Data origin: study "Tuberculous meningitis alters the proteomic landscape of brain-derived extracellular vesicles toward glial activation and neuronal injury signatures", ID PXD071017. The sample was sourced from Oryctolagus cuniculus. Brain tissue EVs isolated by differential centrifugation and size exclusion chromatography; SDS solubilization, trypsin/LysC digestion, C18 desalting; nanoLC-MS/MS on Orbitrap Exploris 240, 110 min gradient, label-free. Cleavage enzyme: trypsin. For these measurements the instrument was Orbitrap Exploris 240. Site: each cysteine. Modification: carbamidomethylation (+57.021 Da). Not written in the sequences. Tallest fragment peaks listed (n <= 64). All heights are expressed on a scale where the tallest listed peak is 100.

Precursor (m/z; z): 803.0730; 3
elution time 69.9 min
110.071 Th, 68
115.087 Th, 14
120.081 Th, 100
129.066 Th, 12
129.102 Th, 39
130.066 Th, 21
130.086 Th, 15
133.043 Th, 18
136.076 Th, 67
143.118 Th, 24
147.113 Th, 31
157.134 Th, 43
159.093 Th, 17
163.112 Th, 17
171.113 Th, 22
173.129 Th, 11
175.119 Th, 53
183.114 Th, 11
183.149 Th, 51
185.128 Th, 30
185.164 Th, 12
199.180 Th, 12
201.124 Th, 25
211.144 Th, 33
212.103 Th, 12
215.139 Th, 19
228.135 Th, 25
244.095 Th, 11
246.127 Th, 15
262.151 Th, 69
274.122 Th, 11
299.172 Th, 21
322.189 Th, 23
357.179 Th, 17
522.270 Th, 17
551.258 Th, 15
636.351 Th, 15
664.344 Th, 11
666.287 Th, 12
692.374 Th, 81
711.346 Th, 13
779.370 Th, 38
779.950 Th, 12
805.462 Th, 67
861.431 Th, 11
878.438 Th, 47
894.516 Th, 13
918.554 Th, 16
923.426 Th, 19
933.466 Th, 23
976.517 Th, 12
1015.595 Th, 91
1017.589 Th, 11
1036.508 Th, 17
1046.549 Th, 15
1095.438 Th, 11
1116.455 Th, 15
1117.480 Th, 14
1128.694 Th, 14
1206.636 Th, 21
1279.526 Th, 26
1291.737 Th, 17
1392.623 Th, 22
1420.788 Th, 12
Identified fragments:
m/z 175.119: y1 +R
m/z 322.189: y2 +F
m/z 522.270: y4 +AE
m/z 692.374: y6 +GL
m/z 805.462: y7 +L
m/z 918.554: y8 +I
m/z 1015.595: y9 +P
m/z 1128.694: y10 +L
m/z 1291.737: y11 +Y
m/z 1420.788: y12 +E
m/z 185.128: b2 +IA
m/z 299.172: b3 +N
m/z 1116.455: b10
m/z 1279.526: b11 +Y
m/z 1392.623: b12 +L
m/z 157.134: a2
m/z 143.118: LG-28 internal
m/z 171.113: LG internal
m/z 183.149: LP-28 internal
m/z 211.144: LP internal
m/z 110.071: imm. H
m/z 120.081: imm. F
m/z 136.076: imm. Y
Match: IANDSSFN(+0.98)HEYLPILGLAEFR
Chance of being right: 0.75
Not ruled out: IAN(+0.98)DSSFNHEYLPILGLAEFR, probability 0.10
The fragments leave the site open.
Observed mass: 2406.197 Da